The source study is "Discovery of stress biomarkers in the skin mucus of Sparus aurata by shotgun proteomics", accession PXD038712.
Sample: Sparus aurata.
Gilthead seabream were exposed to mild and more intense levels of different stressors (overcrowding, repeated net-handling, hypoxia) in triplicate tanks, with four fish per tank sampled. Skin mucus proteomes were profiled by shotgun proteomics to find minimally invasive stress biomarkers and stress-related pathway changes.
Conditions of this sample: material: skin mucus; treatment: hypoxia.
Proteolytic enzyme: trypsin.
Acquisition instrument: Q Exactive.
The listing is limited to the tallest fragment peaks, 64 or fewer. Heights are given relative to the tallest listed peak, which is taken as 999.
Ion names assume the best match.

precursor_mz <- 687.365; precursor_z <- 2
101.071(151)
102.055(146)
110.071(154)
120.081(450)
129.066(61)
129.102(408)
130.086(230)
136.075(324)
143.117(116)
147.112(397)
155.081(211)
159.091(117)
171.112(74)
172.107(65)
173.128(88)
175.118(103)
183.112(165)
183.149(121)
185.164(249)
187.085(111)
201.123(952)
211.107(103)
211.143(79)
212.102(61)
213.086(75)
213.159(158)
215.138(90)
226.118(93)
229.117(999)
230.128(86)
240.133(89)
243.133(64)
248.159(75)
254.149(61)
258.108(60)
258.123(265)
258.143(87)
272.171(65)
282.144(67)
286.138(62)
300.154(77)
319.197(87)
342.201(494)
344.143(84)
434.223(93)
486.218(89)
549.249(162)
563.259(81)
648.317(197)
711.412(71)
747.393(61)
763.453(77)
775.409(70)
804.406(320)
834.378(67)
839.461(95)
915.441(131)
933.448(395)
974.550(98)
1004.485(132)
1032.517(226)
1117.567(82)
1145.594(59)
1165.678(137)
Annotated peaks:
y1+ 147.112
y2+ 248.159
y3+ 319.197
y4+ 434.223
y5+ 549.249
y6+ 648.317
y8+ 804.406
y9+ 933.448
y10+ 1032.517
y11+ 1145.594
b2+ 229.117
b3+ 342.201
y1-H2O+ 129.102
y1-NH3+ 130.086
y9-H2O+ 915.441
b2-H2O+ 211.107
a2+ 201.123
internal LV-CO 185.164
internal LV 213.159
internal VEG 286.138
imm E 102.055
Matches:
* DLLVEGVVDDATK - confident
Elemental formula: C59H100N14O23
Theoretical neutral mass: 1372.7086 Da
Matched intensity: 55%
Cleavages seen: 10 of 12
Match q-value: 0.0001
Source protein: Serpin B6 (LOC115569722, A0A671Z2S3)
Protein's organism: Sparus aurata
Neutral mass: 1372.715 Da
Residues the ladder does not order: D1-L2, G6-V7